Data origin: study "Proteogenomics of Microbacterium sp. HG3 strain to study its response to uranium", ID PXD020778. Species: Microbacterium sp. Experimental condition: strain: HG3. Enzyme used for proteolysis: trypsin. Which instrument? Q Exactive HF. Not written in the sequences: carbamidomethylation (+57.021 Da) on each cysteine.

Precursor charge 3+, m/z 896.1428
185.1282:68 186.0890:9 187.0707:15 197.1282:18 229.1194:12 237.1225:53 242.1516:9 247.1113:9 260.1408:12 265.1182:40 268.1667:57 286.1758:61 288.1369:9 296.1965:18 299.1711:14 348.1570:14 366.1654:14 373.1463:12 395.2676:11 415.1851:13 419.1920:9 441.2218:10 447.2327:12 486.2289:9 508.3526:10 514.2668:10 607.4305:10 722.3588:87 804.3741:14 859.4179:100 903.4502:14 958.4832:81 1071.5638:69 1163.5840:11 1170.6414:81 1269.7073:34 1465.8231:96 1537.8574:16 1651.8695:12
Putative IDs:
1. LATYTWGELDAPVVVIVHGFASNAR	fairly high
Mods: none | Elemental formula: C124H188N32O35 | Calculated mass: 2685.3915 Da | Mass error: +5.6 ppm | Explained intensity: 86% | Backbone bonds with an ion: 11 of 24 | Observed mass: 2685.407 Da | Stretches of unproven order: L1-A2, Y4-L9, D10-A11, P12-V13, G19-A21, S22-R25
Ion assignments:
b_2	185.1282
int. NA	186.0890
int. GE	187.0707
int. PV	197.1282
int. LD	229.1194
int. TY-CO	237.1225
int. TY	265.1182
b_3-H2O	268.1667
b_3	286.1758
int. PVV	296.1965
int. TYT-H2O	348.1570
int. TYT	366.1654
int. PVVV	395.2676
int. GELD	415.1851
int. VHGF	441.2218
y_4	447.2327
int. PVVVI	508.3526
y_7	722.3588
y_8	859.4179
y_9	958.4832
y_10	1071.5638
y_11	1170.6414
y_12	1269.7073
y_14	1465.8231
y_16	1651.8695